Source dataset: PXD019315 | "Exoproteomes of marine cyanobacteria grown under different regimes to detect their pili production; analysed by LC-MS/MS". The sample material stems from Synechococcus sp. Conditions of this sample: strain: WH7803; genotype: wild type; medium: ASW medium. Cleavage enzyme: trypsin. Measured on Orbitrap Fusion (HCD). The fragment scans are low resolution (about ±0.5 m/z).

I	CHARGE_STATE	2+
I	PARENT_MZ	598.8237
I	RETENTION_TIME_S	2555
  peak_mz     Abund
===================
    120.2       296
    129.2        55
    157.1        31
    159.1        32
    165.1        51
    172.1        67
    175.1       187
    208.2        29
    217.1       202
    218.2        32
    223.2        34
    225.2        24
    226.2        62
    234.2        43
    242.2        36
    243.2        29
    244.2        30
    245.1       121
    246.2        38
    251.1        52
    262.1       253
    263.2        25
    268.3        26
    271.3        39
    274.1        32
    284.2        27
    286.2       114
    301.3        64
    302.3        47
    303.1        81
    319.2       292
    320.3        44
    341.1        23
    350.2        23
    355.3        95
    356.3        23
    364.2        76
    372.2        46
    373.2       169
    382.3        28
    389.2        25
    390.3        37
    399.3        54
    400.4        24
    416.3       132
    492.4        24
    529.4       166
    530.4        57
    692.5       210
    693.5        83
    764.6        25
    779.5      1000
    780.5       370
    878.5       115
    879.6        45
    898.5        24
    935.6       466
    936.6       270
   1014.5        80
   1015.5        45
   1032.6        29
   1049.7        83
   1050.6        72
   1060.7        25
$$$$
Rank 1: FNGVSYIIQR (99%)
Molecular formula: C55H85N15O15 | Precursor error: -1.8 ppm | Cleavages seen: 9 of 9 | Measured neutral mass: 1195.633 Da
Ion assignments:
y1 +R	175.1
y2 +Q	303.1
y3 +I	416.3
y4 +I	529.4
y5 +Y	692.5
y6 +S	779.5
y7 +V	878.5
y8 +G	935.6
y9 +N	1049.7
b2 +FN	262.1
b3 +G	319.2
y1-H2O	157.1
y2-NH3	286.2
y3-NH3	399.3
y9-NH3	1032.6
b2-H2O	244.2
b2-NH3	245.1
b3-H2O	301.3
a2	234.2
y4 M+1	530.4
y5 M+1	693.5
y6 M+1	780.5
y7 M+1	879.6
y8 M+1	936.6